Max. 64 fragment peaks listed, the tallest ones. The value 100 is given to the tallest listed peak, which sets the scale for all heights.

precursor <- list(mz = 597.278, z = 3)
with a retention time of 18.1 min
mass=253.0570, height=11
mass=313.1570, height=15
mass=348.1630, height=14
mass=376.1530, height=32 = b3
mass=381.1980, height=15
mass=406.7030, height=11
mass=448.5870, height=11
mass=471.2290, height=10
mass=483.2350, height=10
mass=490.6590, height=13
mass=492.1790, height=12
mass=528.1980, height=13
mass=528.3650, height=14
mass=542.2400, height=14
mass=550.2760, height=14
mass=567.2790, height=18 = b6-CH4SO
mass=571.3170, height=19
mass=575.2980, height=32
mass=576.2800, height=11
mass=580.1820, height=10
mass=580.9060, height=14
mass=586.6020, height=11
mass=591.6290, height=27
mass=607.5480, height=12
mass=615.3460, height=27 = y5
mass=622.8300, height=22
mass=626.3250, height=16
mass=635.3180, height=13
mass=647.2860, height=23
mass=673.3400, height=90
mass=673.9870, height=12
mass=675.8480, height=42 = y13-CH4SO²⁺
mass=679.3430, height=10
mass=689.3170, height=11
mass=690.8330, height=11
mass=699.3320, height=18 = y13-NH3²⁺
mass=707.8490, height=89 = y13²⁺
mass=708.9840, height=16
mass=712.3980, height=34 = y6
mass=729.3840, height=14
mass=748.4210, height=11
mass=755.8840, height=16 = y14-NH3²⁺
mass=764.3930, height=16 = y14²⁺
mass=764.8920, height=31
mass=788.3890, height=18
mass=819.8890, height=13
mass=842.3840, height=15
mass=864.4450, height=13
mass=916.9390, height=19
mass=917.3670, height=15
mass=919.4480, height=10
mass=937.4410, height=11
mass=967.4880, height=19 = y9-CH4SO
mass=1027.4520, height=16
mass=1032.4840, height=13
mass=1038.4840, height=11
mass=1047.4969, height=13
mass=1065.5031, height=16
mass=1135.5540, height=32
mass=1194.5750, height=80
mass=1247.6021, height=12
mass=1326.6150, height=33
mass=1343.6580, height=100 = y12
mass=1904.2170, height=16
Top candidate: M(+15.99)DLAPSKDM(+15.99)GPPKENK [highly likely, 90%]
Mods: oxidation on M1 and oxidation on M9 | Formula: C74H124N20O27S2 | Theoretical neutral mass: 1788.8386 Da | Backbone bonds with an ion: 5 of 15 | From protein: Microtubule-associated protein 4 (MAP4, P27816)

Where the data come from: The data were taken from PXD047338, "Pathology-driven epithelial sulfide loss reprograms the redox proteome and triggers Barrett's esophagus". The material is from Homo sapiens. Conditions of this sample: material: esophageal biopsy. The proteins underwent trypsin digestion. MS used: timsTOF Pro 2.